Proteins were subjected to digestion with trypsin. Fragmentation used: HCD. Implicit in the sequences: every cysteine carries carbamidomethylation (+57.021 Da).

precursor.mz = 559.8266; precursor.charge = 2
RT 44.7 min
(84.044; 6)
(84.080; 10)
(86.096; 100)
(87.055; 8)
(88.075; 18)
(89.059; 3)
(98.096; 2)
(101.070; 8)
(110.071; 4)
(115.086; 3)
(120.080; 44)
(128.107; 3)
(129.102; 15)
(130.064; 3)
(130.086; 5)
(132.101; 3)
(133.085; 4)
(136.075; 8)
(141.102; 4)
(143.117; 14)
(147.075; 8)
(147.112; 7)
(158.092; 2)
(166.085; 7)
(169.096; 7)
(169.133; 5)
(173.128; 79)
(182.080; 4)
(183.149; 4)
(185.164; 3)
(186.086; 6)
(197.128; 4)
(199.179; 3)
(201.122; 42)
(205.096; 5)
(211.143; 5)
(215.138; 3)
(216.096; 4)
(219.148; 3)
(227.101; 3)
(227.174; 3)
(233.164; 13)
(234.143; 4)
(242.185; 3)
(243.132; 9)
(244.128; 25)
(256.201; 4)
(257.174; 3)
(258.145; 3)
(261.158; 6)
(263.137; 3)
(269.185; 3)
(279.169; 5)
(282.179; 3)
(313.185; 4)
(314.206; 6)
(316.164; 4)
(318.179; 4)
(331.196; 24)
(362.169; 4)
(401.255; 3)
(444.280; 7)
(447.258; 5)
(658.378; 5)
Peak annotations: y1 +K at 147.112; y2 +S at 234.143; y3 +P at 331.196; y4 +I at 444.280; y6 +VD at 658.378; b2 +SL at 201.122; b3 +L at 314.206; y1-H2O at 129.102; y1-NH3 at 130.086; y3-H2O at 313.185; a2 at 173.128; int(IP-CO) at 183.149; int(LL-CO) at 199.179; int(IP) at 211.143; int(LL) at 227.174; int(LF-CO) at 233.164; int(LF) at 261.158; int(FVD) at 362.169; Imm-K-NH3 at 84.080; Imm-L/I at 86.096; Imm-F at 120.080
Candidates, best first:
  SLLFVDIPSK	99%
Mods: none | Mass error: +0.3 ppm | Bond coverage: 7 of 9 | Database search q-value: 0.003 | Measured neutral mass: 1117.639 Da | Residues the ladder does not order: S1-L2, V5-D6